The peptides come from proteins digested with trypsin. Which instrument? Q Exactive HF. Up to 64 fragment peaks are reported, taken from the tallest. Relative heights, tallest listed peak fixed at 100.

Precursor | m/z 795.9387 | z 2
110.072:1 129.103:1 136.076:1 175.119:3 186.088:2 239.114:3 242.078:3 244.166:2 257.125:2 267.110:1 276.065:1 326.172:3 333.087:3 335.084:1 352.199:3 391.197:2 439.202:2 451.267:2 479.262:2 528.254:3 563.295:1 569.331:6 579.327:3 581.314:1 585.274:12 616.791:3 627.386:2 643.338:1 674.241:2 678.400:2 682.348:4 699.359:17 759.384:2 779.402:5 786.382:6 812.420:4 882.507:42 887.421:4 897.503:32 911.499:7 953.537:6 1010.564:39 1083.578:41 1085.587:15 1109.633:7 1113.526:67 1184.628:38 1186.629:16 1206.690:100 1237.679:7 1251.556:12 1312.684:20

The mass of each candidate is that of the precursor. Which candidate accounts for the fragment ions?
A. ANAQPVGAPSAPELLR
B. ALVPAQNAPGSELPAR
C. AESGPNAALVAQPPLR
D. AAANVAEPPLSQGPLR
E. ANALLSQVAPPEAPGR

The peptide is ANAQPVGAPSAPELLR (A). Match counts for b and y ions: 9 for A, 1 for B, 1 for C, 1 for D and 3 for E.

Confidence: very strong, 99%
Interpreted peaks: 175.119 = y1 | 186.088 = b2 | 239.114 = b3-18 | 257.125 = b3 | 563.295 = b6-18 | 627.386 = y5 | 882.507 = y8 | 953.537 = y9 | 1010.564 = y10 | 1109.633 = y11 | 1206.690 = y12